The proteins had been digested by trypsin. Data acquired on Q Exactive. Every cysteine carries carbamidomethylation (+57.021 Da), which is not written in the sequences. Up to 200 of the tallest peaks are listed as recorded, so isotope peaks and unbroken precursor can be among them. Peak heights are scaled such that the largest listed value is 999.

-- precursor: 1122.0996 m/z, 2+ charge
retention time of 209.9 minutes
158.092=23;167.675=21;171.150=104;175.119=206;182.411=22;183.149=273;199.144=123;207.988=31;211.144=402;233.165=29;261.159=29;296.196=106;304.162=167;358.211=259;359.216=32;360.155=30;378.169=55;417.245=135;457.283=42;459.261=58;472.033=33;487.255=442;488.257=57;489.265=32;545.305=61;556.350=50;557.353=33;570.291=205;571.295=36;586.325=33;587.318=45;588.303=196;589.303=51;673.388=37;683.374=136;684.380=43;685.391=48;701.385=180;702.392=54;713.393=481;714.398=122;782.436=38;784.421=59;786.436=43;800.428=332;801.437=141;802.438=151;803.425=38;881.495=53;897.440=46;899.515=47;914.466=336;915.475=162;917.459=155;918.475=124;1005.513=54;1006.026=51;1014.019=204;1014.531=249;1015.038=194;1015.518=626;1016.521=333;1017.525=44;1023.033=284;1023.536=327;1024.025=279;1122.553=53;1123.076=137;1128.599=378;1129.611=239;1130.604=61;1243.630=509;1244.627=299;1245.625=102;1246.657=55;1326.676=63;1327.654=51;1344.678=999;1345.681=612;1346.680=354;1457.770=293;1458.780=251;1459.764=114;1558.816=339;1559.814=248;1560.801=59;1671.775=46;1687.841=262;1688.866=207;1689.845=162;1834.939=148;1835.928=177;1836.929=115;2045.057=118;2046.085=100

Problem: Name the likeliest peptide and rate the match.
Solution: VVPLFETLTDLTNSPAQLER, 0.99

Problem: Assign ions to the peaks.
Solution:
- y1-NH3, 158.092
- a2, 171.150
- y1, 175.119
- int(PL-CO), 183.149
- b2, 199.144
- int(PL), 211.144
- int(LF-CO), 233.165
- int(LF), 261.159
- b3, 296.196
- y2, 304.162
- int(PLF), 358.211
- int(PLF)+i, 359.216
- int(FET-H2O), 360.155
- int(FET), 378.169
- y3, 417.245
- int(VPLF), 457.283
- int(PLFE), 487.255
- int(PLFE)+i, 488.257
- y4, 545.305
- b5, 556.350
- b5+i, 557.353
- int(PLFET), 588.303
- int(PLFET)+i, 589.303
- b6, 685.391
- int(PLFETL), 701.385
- int(PLFETL)+i, 702.392
- y6, 713.393
- y6+i, 714.398
- b7, 786.436
- y7, 800.428
- y7+i, 801.437
- y8-NH3, 897.440
- b8, 899.515
- y8, 914.466
- y8+i, 915.475
- y18-H2O^2, 1014.019
- y9, 1015.518
- y9+i, 1016.521
- y9+2i, 1017.525
- y18^2, 1023.033
- y18^2+i, 1023.536
- y10, 1128.599
- y10+i, 1129.611
- y11, 1243.630
- y11+i, 1244.627
- y11+2i, 1245.625
- y12-H2O, 1326.676
- y12-NH3, 1327.654
- y12, 1344.678
- y12+i, 1345.681
- y12+2i, 1346.680
- y13, 1457.770
- y13+i, 1458.780
- y14, 1558.816
- y14+i, 1559.814
- y15, 1687.841
- y16, 1834.939
- y16+i, 1835.928
- y16+2i, 1836.929
- y18, 2045.057

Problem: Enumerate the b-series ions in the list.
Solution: b2, b3, b5, b6, b7 and b8.

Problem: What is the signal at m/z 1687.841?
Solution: m/z 1687.841 represents y15, namely the last 15 residues (ETLTDLTNSPAQLER), charge 1+.